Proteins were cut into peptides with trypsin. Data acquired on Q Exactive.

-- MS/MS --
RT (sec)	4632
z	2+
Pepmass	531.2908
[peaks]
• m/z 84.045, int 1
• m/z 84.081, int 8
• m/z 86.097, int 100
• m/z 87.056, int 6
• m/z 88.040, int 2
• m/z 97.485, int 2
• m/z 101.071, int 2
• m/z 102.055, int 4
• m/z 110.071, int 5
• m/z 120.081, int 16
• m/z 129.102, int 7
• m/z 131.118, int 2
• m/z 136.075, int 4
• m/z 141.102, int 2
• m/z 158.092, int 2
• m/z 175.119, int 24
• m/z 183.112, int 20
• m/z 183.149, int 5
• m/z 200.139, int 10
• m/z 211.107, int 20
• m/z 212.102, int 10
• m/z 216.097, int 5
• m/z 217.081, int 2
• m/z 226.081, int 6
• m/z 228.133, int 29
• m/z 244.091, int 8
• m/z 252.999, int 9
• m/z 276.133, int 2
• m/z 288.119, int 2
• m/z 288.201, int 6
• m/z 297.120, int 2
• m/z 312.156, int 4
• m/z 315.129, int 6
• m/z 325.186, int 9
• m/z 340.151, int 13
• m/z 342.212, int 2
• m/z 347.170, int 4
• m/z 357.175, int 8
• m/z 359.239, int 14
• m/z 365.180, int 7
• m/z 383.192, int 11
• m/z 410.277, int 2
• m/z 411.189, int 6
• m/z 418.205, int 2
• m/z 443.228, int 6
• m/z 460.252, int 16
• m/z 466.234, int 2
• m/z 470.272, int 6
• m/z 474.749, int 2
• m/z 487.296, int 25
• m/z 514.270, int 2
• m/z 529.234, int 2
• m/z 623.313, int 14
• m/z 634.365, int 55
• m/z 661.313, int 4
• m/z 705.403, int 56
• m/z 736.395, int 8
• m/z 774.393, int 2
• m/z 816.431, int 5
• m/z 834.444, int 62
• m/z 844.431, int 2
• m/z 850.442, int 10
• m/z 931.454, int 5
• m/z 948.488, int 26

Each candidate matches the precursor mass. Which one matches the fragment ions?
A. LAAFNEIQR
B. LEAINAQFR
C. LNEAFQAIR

Answer: C

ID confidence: confident, 99%
Matched peaks: 86.10 (imm L/I) | 834.44 (y7) | 705.40 (y6) | 634.37 (y5) | 228.13 (b2) | 948.49 (y8) | 487.30 (y4) | 175.12 (y1) | 211.11 (b2-NH3) | 460.25 (internal FQAI) | 120.08 (imm F) | 359.24 (y3) | 340.15 (b3-NH3) | 200.14 (a2) | 357.18 (b3) | 244.09 (internal NE) | 288.20 (y2) | 315.13 (internal NEA) | 87.06 (imm N) | 411.19 (b4-NH3) | 226.08 (internal NE-H2O) | 470.27 (y4-NH3) | 931.45 (y8-NH3) | 216.10 (internal NE-CO) | 816.43 (y7-H2O) | 347.17 (internal AFQ) | 102.06 (imm E) | 101.07 (imm Q) | 418.21 (internal AFQA) | 342.21 (y3-NH3) | 474.75 (y8++) | 276.13 (internal FQ) | 297.12 (internal NEA-H2O) | 466.23 (y8-NH3++) | 158.09 (y1-NH3) | 84.05 (imm E-H2O)